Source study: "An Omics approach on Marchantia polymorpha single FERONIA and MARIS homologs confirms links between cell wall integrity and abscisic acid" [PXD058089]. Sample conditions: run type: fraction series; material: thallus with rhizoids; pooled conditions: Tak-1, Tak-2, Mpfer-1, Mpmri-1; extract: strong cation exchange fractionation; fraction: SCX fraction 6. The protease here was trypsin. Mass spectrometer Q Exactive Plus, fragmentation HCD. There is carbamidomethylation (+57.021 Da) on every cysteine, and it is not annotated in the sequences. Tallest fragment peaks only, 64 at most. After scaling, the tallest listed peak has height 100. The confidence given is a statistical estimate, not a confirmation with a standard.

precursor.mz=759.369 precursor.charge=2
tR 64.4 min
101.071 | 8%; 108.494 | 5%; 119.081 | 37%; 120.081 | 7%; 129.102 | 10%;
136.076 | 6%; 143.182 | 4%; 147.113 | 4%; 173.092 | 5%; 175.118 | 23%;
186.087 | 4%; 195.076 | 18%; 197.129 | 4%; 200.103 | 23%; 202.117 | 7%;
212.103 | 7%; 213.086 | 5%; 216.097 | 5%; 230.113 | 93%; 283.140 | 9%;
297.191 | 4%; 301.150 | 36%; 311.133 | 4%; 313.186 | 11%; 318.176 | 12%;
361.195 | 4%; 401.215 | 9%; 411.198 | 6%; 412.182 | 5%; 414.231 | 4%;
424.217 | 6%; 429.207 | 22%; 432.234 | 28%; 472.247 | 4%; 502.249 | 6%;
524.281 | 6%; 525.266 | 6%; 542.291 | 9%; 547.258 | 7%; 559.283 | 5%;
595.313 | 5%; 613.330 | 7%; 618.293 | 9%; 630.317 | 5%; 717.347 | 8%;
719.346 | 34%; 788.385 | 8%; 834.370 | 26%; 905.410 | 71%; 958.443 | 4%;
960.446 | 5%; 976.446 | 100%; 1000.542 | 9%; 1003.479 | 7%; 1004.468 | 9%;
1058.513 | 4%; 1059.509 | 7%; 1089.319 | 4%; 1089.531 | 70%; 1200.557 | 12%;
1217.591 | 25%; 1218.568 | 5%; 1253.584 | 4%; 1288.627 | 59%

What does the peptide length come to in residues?
14 residues in total.

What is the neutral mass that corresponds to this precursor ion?
Mass (neutral) 1516.723 Da, computed as (m/z − 1.00728) × 2.

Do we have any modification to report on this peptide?
No.

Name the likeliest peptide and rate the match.
TQAQLAADTADAWR (prob. 0.99)

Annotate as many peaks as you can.
y(1): 175.118
y(2): 361.195
y(3): 432.234
y(4): 547.258
y(5): 618.293
y(6): 719.346
y(7): 834.370
y(8): 905.410
y(9): 976.446
y(10): 1089.531
y(11): 1217.591
y(12): 1288.627
b(2): 230.113
b(3): 301.150
b(4): 429.207
b(5): 542.291
b(6): 613.330
y(9)-H2O: 958.443
y(11)-NH3: 1200.557
b(2)-H2O: 212.103
b(2)-NH3: 213.086
b(3)-H2O: 283.140
b(4)-H2O: 411.198
b(4)-NH3: 412.182
b(5)-H2O: 524.281
b(5)-NH3: 525.266
b(6)-H2O: 595.313
a(2): 202.117
a(4): 401.215
int. TA: 173.092
int. QA: 200.103
int. AQL: 313.186
imm Q: 101.071

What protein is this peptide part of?
PX domain-containing protein (AXG93_2145s1210, A0A176W022), residues 405 to 418; number of other genes with the same peptide: 1.